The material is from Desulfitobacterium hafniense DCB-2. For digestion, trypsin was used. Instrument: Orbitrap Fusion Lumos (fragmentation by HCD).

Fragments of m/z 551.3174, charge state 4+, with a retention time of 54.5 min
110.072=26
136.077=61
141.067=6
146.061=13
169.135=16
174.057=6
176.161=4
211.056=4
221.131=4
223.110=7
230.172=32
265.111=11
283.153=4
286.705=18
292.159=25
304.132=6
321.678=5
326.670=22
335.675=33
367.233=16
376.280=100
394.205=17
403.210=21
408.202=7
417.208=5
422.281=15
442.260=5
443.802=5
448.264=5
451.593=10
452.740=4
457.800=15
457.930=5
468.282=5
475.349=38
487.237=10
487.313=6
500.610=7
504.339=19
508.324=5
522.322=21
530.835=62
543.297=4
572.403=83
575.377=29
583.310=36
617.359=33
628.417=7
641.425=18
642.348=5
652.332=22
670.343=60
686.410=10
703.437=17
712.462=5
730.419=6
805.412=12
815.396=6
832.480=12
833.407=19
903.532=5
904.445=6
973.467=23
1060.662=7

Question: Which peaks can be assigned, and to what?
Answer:
376.280 y1
617.359 b7(2+)
230.172 intact tag
575.377 y3
110.072 imm. H
522.322 b6(2+)
504.339 y2
703.437 y4
422.281 b4(2+)
457.800 b5(2+)
832.480 y5
686.410 y4-NH3
500.610 b9(3+)
487.313 y2-NH3
543.297 b10(3+)

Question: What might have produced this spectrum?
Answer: (+229.16)-GK(+229.16)AQAEW(+3.99)HEQAQK(+229.16), 90%

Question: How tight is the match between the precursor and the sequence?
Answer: The expected m/z is 551.3113, making the error +11.0 ppm.

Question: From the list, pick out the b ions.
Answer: b4, b5, b6, b7, b9 and b10.